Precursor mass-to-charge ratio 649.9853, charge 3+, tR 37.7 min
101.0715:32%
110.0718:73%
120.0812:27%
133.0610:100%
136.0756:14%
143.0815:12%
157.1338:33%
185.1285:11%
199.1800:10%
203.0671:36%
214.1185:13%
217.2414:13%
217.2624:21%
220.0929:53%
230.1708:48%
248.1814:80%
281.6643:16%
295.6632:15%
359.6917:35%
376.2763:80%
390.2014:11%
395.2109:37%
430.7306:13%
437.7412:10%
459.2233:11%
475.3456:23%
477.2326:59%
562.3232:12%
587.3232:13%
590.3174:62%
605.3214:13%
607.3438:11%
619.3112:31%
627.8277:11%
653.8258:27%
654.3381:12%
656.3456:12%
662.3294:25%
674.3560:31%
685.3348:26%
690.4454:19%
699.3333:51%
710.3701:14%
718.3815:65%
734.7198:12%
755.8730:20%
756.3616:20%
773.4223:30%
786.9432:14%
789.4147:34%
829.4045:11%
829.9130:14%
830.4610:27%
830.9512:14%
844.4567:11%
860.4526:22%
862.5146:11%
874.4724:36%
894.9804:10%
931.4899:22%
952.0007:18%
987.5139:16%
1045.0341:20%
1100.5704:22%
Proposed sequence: (+229.16)-EVESVTPEHC(+57.02)IFASN [very high, 99%]
Mass error: +4.8 ppm
Bond coverage: 11 of 14
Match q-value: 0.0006
Source protein: Trifunctional enzyme subunit alpha, mitochondrial (Hadha, Q64428)
Precursor neutral mass: 1946.934 Da
Residues the ladder does not order: E1-E3, P7-E8
Assignments: {"110.07": "H immonium", "120.08": "F immonium", "133.06": "y1", "203.07": "y2-NH3", "220.09": "y2", "230.17": "tag ion", "587.32": "b3", "619.31": "b9^2", "656.35": "b4-H2O", "674.36": "b4", "699.33": "b10^2", "755.87": "b11^2", "773.42": "b5", "829.40": "b12^2", "829.91": "b12^2+i", "874.47": "b6", "1100.57": "b8"}

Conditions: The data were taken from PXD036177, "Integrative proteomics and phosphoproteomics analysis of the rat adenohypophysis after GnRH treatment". Taxonomy: Rattus norvegicus. The enzyme used for digestion was trypsin. Instrument = Q Exactive HF; fragmentation = HCD.